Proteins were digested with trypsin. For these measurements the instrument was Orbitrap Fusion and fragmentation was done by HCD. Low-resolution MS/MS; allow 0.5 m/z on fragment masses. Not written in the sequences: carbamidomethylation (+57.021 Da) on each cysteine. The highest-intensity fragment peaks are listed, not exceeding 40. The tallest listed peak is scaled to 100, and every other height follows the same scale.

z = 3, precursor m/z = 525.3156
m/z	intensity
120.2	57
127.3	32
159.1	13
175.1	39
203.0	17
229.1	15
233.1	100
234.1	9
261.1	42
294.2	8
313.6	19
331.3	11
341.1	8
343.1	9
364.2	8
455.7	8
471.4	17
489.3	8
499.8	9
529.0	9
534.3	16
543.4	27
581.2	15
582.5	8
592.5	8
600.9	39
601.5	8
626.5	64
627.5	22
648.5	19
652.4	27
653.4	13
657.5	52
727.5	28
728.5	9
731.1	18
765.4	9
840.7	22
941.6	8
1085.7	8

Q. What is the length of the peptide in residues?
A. 14 residues.

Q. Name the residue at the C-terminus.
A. It is arginine (R).

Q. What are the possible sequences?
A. LFLDSGTLTPLLKR
Conf.: 0.99
Lower-ranked matches: none close

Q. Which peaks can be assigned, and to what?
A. 120.2 -> Imm-F, 175.1 -> y_1, 233.1 -> a_2, 261.1 -> b_2, 364.2 -> y_6^2+, 471.4 -> y_8^2+, 489.3 -> b_4, 499.8 -> y_9^2+, 534.3 -> y_10-H2O^2+, 543.4 -> y_10^2+, 600.9 -> y_11^2+, 626.5 -> y_5, 627.5 -> y_5 isotope, 648.5 -> y_12-H2O^2+, 657.5 -> y_12^2+, 727.5 -> y_6, 728.5 -> y_6 isotope, 731.1 -> y_13^2+, 840.7 -> y_7, 941.6 -> y_8, 1085.7 -> y_10

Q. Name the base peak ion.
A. The m/z 233.1 peak is a_2, meaning the first 2 residues (LF), charge 1+, minus CO.

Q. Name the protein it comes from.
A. HTH-type transcriptional regulator TtmR (ttmR, P0DX95), residues 100 to 113.

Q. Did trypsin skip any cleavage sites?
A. No cut occurred after K13, so the count is 1.

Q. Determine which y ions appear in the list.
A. y1, y5, y6, y7, y8, y9, y10, y11, y12 and y13.